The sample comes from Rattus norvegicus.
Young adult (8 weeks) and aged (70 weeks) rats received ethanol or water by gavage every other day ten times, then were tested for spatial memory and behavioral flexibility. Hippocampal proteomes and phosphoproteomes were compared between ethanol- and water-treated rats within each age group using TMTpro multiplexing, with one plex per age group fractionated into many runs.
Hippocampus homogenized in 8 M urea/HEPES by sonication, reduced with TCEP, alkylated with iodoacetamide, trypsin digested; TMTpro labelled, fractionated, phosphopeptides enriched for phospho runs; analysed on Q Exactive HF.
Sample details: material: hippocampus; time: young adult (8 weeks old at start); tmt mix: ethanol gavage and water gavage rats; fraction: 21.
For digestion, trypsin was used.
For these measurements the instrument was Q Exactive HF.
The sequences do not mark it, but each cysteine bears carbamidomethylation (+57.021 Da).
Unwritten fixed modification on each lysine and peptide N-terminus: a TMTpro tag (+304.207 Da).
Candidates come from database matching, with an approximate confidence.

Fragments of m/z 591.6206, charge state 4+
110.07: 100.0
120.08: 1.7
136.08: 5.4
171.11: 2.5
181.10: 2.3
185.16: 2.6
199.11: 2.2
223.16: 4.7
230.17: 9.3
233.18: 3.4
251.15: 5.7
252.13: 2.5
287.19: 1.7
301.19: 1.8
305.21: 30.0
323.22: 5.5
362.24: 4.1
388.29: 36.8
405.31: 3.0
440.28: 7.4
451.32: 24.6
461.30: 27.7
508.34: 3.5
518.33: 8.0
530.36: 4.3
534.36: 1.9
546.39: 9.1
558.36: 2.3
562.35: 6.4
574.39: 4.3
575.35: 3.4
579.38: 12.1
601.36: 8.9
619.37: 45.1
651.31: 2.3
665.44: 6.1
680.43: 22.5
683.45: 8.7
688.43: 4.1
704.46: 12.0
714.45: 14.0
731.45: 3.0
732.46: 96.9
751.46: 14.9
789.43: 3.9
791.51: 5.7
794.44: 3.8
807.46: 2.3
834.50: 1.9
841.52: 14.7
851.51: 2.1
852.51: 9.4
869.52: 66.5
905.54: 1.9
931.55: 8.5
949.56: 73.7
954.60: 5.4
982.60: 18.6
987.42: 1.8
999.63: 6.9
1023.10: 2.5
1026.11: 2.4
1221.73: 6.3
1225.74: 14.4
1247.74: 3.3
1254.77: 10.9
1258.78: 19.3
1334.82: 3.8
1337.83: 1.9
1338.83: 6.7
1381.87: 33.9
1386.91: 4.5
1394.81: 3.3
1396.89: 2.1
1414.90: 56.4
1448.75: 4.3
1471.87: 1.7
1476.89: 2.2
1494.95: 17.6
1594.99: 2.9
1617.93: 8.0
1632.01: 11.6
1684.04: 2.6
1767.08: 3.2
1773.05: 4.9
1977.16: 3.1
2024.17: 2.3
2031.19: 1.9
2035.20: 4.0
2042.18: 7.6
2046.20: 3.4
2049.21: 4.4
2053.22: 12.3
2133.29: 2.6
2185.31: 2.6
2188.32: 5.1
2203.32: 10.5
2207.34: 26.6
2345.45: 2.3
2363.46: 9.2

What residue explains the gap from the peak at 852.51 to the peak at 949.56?
A gap of 97.05 fits proline (P), residue mass 97.05.

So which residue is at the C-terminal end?
Lysine (K)

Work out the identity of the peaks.
y1 (451.32) | y2 (579.38) | y3 (680.43) | y4 (751.46) | y5 (852.51) | y6 (949.56) | y7 (1381.87) | y8 (1494.95) | y9 (1632.01) | b1 (362.24) | b2 (461.30) | b3 (518.33) | b4 (619.37) | b5 (732.46) | b6 (869.52) | b7 (982.60) | b8 (1414.90) | b11 (1684.04) | y2-NH3 (562.35) | y5-H2O (834.50) | y6-H2O (931.55) | b4-H2O (601.36) | b5-H2O (714.45) | b6-H2O (851.51) | b8-H2O (1396.89) | b10-H2O (1594.99) | b12-H2O (1767.08) | a5 (704.46) | a6 (841.52) | a7 (954.60) | a8 (1386.91) | p (2363.46) | PT-CO internal (171.11) | PT-H2O internal (181.10) | PT internal (199.11) | LH-CO internal (223.16) | LH internal (251.15) | KP internal (530.36) | LK internal (546.39) | HLK internal (683.45) | H immonium (110.07) | tag ion (305.21)

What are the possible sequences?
{"GVGTLHLKPTATQK": "99%"}